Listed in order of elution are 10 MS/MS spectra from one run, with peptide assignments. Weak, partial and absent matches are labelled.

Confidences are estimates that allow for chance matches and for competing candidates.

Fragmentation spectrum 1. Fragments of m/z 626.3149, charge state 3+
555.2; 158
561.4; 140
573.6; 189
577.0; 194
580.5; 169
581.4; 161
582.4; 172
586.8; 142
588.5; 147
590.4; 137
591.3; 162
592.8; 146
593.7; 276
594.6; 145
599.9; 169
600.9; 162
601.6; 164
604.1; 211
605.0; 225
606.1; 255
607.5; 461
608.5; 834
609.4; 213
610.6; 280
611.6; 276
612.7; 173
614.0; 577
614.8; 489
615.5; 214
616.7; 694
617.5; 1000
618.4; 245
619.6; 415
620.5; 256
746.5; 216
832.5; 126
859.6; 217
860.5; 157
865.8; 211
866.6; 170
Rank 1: GTSDKNN[+0.9840]GSGVLEGVKADK
Match probability: 50%
Could also be: GTSDKN[+0.9840]NGSGVLEGVKADK, probability 10%
Too few site-determining ions to place the modification firmly.
Marked peaks for the leading candidate: 580.5 y12++ | 607.5 y18+++ | 617.5 y6 | 618.4 y6 M+1 | 746.5 y7 | 859.6 y8

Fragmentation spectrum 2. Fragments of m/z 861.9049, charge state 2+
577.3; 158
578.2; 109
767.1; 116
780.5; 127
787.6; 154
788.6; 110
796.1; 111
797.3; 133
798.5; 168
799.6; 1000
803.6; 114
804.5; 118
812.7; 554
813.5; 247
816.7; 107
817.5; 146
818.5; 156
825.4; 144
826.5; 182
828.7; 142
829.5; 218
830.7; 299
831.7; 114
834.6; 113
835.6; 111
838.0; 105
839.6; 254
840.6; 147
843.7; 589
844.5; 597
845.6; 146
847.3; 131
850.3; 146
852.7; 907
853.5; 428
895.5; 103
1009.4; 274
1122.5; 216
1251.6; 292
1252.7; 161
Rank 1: GEVSVELNDTDSSAATK
Match probability: 90%
Could also be: -
Molecular formula: C69H115N19O32 | Calculated mass: 1721.7956 Da | Residues whose order the peaks leave open: G1-V5, T10-K17
Marked peaks: 780.5 y8 | 852.7 precursor-H2O++ | 895.5 y9 | 1009.4 y10 | 1122.5 y11 | 1251.6 y12 | 1252.7 y12 M+1

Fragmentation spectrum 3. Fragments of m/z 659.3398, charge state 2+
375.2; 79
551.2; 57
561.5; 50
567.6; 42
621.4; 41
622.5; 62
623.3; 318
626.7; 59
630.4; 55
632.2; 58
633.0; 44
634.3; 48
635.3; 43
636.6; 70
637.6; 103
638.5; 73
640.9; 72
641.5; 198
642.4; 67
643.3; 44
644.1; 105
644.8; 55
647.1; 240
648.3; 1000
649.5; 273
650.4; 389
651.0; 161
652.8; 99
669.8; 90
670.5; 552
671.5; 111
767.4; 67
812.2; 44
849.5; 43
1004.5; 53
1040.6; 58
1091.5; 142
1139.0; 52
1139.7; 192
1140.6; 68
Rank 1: ILSKDIPN[+0.9840]GTVC[+57.0215]
Match probability: 95%
Could also be: -
Molecular formula: C56H96N14O20S | Calculated mass: 1316.6646 Da | Residues whose order the peaks leave open: K4-I6, N8-T10
Marked peaks: 551.2 y5 | 630.4 y6-H2O | 648.3 y6 | 650.4 precursor-H2O++ | 670.5 b6 | 671.5 b6 M+1 | 767.4 b7 | 1004.5 y9 | 1040.6 b10 | 1091.5 y10 | 1139.7 b11 | 1140.6 b11 M+1

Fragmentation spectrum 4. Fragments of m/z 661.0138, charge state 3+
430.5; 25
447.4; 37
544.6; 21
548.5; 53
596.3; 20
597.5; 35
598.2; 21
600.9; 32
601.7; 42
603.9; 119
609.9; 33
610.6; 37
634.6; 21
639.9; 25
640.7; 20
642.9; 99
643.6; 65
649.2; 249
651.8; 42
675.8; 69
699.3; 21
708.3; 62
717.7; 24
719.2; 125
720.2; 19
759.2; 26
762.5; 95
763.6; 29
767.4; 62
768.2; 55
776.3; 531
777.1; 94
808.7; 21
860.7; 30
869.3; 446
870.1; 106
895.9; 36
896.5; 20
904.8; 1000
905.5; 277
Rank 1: not identified

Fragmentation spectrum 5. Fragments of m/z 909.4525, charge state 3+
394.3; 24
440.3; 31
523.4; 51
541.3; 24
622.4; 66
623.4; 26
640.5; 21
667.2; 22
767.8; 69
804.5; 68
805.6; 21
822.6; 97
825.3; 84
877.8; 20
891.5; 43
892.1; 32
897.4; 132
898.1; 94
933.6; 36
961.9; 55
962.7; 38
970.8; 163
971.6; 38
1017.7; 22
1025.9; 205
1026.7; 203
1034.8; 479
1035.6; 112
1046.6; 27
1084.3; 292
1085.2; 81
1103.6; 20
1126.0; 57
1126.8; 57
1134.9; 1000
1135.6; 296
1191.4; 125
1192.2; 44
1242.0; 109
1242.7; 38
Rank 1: ENTITVQQYDSN[+0.9840]GTKLEGSAVEITK
Match probability: 90%
Could also be: -
Molecular formula: C115H188N30O46 | Calculated mass: 2725.3294 Da | Residues whose order the peaks leave open: E1-N2, Q8-Y9, D10-N12, G13-K15, G18-K25
Marked peaks: 440.3 b4-H2O | 541.3 b5-H2O | 667.2 y13++ | 804.5 y8 | 805.6 y8 M+1 | 822.6 y23-H2O+++ | 825.3 y16++ | 897.4 b16++ or b8-NH3 | 933.6 y9 | 970.8 y18++ | 1025.9 y19-H2O++ or b19-NH3++ | 1034.8 y19++ | 1046.6 y10 | 1084.3 y20++ | 1134.9 y21++ | 1191.4 y22++ | 1242.0 y23++

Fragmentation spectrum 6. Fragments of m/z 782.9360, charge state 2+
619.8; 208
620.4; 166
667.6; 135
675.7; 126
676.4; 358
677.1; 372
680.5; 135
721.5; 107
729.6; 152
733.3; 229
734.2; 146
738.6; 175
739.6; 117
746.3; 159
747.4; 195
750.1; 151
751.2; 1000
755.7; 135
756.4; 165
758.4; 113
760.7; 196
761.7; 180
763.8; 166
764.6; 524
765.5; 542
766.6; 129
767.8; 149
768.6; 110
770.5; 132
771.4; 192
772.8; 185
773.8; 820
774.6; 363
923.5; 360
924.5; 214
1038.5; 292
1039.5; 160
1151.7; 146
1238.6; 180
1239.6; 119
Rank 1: VLLSLDNEYKTLR with an M+1 precursor
Match probability: 60%
Could also be: VLLSLDN[+0.9840]EYKTLR, probability 5%
The extra dalton could be deamidation or an isotope peak.
Marked peaks for the leading candidate: 619.8 y10++ | 676.4 y11++ | 680.5 y5 | 773.8 precursor-H2O++ | 923.5 y7 | 924.5 y7 M+1 | 1038.5 y8 | 1039.5 y8 M+1 | 1151.7 y9 | 1238.6 y10 | 1239.6 y10 M+1

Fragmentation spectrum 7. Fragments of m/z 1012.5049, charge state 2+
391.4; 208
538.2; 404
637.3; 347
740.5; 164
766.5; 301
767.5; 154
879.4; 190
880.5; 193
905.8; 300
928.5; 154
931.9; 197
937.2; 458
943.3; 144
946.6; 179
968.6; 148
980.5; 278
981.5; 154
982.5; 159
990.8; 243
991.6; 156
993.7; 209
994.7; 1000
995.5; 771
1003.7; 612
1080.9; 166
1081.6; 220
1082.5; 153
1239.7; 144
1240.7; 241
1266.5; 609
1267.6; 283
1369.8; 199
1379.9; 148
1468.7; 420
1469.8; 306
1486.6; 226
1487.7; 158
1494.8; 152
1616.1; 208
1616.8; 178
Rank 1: LTISDDLGQTTLEVFKED
Match probability: 99%
Could also be: -
Molecular formula: C88H142N20O34 | Calculated mass: 2022.9997 Da | Residues whose order the peaks leave open: L1-T2, I3-D5, G8-Q9, K16-D18
Marked peaks: 391.4 y3 | 538.2 y4 | 637.3 y5 | 740.5 b7-H2O | 766.5 y6 | 767.5 y6 M+1 | 879.4 y7 | 905.8 y16++ | 943.3 b9 | 980.5 y8 | 981.5 y8 M+1 | 1003.7 precursor-H2O++ | 1081.6 y9 | 1082.5 y9 M+1 | 1240.7 b12-H2O | 1266.5 y11 | 1267.6 y11 M+1 | 1369.8 b13-H2O | 1379.9 y12 | 1468.7 b14-H2O | 1469.8 b14-H2O M+1 | 1486.6 b14 | 1487.7 b14 M+1 | 1494.8 y13 | 1616.8 b15-NH3

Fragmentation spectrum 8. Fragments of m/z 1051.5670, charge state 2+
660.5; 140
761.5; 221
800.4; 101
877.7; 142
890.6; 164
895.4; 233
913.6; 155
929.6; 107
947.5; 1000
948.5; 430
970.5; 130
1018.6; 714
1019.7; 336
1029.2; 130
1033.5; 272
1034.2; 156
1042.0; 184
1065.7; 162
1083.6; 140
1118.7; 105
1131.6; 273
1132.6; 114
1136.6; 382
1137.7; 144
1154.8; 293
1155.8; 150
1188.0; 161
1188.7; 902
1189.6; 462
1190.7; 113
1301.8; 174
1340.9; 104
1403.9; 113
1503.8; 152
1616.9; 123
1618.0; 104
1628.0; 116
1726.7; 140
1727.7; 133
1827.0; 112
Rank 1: EELILTTLGLAGETGEVVEK with an M+1 precursor
Match probability: 99%
Could also be: -
Molecular formula: C92H157N21O34 | Calculated mass: 2100.1202 Da | Residues whose order the peaks leave open: E1-I4, G15-E16, V17-K20
Marked peaks: 660.5 y6 | 761.5 y7 | 800.4 b7 | 890.6 y8 | 895.4 b8-H2O | 913.6 b8 | 947.5 y9 | 948.5 y9 M+1 | 970.5 b9 | 1018.6 y10 | 1019.7 y10 M+1 | 1042.0 precursor-H2O++ | 1065.7 b10-H2O | 1083.6 b10 | 1131.6 y11 | 1132.6 y11 M+1 | 1154.8 b11 | 1155.8 b11 M+1 | 1188.7 y12 | 1189.6 y12 M+1 | 1301.8 y13 | 1340.9 b13 | 1503.8 y15 | 1616.9 y16 | 1618.0 y16 M+1 | 1628.0 b16

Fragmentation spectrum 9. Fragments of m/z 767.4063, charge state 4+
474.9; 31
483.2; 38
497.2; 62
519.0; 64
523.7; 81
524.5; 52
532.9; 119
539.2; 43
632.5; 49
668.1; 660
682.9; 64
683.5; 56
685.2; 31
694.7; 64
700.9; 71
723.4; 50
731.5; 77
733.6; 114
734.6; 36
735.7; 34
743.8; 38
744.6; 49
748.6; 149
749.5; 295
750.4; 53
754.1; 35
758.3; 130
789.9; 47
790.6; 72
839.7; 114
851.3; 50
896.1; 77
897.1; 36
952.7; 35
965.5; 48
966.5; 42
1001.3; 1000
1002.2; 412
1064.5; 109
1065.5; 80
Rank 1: QIREFGSFVPILVLTTESEQSKVDEGR with an M+2 precursor
Match probability: 98%
Could also be: -
Molecular formula: C135H218N36O45 | Calculated mass: 3063.5877 Da | Residues whose order the peaks leave open: Q1-G6, S7-F8, T16-R27
Marked peaks: 532.9 b9++ | 668.1 y18+++ | 731.5 b6 | 733.6 y13++ | 789.9 y14++ | 839.7 y15++ | 851.3 b15++ | 896.1 y16++ | 952.7 y17++ | 965.5 b8 | 1001.3 y18++ | 1064.5 b9 | 1065.5 b9 M+1

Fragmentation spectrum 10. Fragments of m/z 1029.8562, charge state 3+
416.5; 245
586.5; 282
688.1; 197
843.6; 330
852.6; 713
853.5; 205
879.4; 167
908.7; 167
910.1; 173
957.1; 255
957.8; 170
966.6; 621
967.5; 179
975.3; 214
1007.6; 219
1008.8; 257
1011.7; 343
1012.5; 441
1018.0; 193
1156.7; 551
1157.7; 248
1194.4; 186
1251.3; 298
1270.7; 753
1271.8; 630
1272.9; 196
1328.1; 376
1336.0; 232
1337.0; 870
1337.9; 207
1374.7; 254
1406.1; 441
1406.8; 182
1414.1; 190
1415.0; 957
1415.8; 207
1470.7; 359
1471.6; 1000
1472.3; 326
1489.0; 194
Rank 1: EAVGQGDKDFDLVITDIN[+0.9840]MPNLDGIGVIK
Match probability: 40%
Could also be: EAVGQGDKDFDLVITDINMPNLDGIGVIK with an M+1 precursor, probability 30%; EAVGQ[+0.9840]GDKDFDLVITDINMPNLDGIGVIK, probability 15%
Marked peaks for the leading candidate: 416.5 y4 | 586.5 y6 | 688.1 b13++ | 852.6 b16++ | 966.6 b18++ | 1007.6 y10-H2O | 1008.8 y10-NH3 | 1156.7 y11 | 1157.7 y11 M+1 | 1194.4 b22++ | 1337.0 b25++ | 1374.7 b13 | 1406.1 b27-H2O++ | 1415.0 b27++ | 1471.6 b28++

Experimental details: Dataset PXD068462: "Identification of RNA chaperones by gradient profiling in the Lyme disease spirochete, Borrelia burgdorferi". The sample comes from Borreliella burgdorferi. Gradient profiling of Borrelia burgdorferi lysate on a glycerol gradient to find RNA-binding proteins that co-sediment with small RNAs and nascent mRNAs. Proteins in each gradient fraction of one lysate were identified by label-free LC-MS/MS; candidate proteins were then tested for RNA chaperone activity in vitro. Sample conditions: run type: fraction series; strain: B31-5A4; material: cell lysate; medium: BSK-II medium; extract: glycerol gradient 10-40% fraction; fraction: fraction 1. The digest was prepared with trypsin. MS2 spectra: CID, acquired on LTQ Orbitrap Velos. Fragment masses are of low resolution, good to about 0.5 m/z.